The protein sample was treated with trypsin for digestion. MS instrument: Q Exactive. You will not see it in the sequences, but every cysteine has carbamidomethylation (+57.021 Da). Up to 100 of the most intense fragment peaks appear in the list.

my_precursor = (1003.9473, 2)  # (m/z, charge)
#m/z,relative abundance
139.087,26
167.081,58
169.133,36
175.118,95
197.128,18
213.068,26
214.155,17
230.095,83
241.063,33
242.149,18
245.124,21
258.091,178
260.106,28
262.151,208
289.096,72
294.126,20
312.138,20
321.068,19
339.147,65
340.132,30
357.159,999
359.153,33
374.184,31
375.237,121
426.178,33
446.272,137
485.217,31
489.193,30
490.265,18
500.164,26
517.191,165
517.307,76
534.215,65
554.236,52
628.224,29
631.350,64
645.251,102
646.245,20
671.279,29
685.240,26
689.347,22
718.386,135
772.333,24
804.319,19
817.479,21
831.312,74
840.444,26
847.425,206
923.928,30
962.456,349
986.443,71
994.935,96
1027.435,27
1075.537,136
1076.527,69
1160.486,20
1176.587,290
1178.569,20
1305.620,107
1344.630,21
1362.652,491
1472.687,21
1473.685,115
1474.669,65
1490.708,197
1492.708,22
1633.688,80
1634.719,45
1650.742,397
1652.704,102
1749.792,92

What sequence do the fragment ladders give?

The precursor at m/z 1003.9473, charge 2+, has a neutral mass of 2005.880 Da.

Here is the y series, read from the C-terminus and starting from water plus a proton (19.018):
y1 175.118: +156.100 = R
y2 262.151: +87.033 = S
y3 375.237: +113.086 = L/I
y4 446.272: +71.035 = A
y5 517.307: +71.035 = A
y6 631.350: +114.043 = N
y7 718.386: +87.036 = S
y8 847.425: +129.039 = E
y9 962.456: +115.031 = D
y10 1075.537: +113.081 = L/I
y11 1176.587: +101.050 = T
y12 1305.620: +129.033 = E
y13 1362.652: +57.032 = G
y14 1490.708: +128.056 = Q
y15 1650.742: +160.034 = C(+57.02)
y16 1749.792: +99.050 = V
From the last y ion to the whole peptide (MH+): 257.10 = perhaps C(+57.02) + P, or E + Q (order unknown)

b ions: N-terminus first, starting mass one proton (1.007):
b2 258.091: +257.084 = perhaps C(+57.02) + P, or E + Q (order unknown)
b3 357.159: +99.068 = V
b4 517.191: +160.032 = C(+57.02)
b5 645.251: +128.060 = Q
b? 831.312: +186.061 = perhaps W, or A + D, or E + G (order unknown)

So far the sequence reads (257.084 Da)VCQGETLDESNAALSR, with masses in place of the unread parts. I and L are not distinguished.

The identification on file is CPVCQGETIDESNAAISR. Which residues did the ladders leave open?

The gap of 257.084 is C[Carbamidomethyl]P, calculated 257.083.
Its calculated mass is 2005.883 Da, and the precursor gives 2005.880.

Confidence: 99%
Peak assignments: b3+ (357.159), y13+ (1362.652), y15+ (1650.742), y9+ (962.456), y11+ (1176.587), y2+ (262.151), y8+ (847.425), y14+ (1490.708), b2+ (258.091), b4+ (517.191), y4+ (446.272), y10+ (1075.537), y7+ (718.386), y3+ (375.237), y14-NH3+ (1473.685), y12+ (1305.620), b5+ (645.251), precursor-H2O++ (994.935), y1+ (175.118), y16+ (1749.792), a2+ (230.095), y5+ (517.307), b7+ (831.312), internal-CQ (289.096), b3-H2O+ (339.147), y6+ (631.350), internal-PV-CO (169.133), internal-PVCQ (485.217), a4+ (489.193), y17++ (923.928), internal-PVCQGE (671.279), b5-NH3+ (628.224), internal-VC (260.106), b9-H2O+ (1027.435), b6-NH3+ (685.240), y14-H2O+ (1472.687), y2-NH3+ (245.124), y13-H2O+ (1344.630), internal-PV (197.128)